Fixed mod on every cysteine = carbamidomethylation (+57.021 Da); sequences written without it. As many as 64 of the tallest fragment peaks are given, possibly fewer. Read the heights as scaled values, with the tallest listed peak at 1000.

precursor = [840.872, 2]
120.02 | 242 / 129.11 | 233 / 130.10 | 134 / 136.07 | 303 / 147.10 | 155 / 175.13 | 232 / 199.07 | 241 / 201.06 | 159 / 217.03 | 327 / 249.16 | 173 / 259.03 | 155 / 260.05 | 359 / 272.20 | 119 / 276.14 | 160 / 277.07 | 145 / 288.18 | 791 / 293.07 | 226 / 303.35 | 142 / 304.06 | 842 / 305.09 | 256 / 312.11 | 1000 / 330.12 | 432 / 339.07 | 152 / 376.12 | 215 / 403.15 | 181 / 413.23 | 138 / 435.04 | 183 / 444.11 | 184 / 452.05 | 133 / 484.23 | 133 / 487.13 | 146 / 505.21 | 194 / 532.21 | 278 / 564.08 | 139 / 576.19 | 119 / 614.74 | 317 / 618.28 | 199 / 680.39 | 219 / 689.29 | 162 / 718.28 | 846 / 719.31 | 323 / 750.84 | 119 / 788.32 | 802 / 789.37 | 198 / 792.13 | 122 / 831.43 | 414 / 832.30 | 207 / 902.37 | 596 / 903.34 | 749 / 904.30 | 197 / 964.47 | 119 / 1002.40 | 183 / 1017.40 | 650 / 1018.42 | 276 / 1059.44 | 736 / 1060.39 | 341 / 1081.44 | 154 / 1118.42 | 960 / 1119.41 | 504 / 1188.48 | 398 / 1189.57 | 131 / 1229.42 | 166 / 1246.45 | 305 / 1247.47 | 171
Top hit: N(+0.98)GMMQTDAIWEDLR
Confidence: confident
Modified residues: deamidation on N1; Calculated mass: 1679.7283 Da; From protein: Integrator complex subunit 2 (IntS2, Q9VX31); Position in protein: 863-876; Organism: Drosophila melanogaster
Ions assigned: 1118.42 (y9) | 718.28 (y5) | 304.06 (b3) | 288.18 (y2) | 1017.40 (y8) | 902.37 (y7) | 1119.41 (y9 isotope) | 831.43 (y6) | 719.31 (y5 isotope) | 1246.45 (y10) | 532.21 (y4) | 1018.42 (y8 isotope) | 175.13 (y1) | 680.39 (y11-H2O²⁺) | 832.30 (y6 isotope) | 435.04 (b4) | 403.15 (y3) | 1247.47 (y10 isotope) | 689.29 (y11²⁺) | 276.14 (a3)

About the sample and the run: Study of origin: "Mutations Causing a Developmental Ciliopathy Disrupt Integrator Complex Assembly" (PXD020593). Species in the dataset: Drosophila melanogaster and Homo sapiens. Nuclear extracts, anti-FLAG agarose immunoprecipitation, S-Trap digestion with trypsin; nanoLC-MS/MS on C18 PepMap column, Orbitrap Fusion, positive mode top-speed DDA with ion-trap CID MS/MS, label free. Proteins were proteolysed with trypsin. Run on Orbitrap Fusion. Fragments were measured at unit resolution, so match them within 0.5 m/z.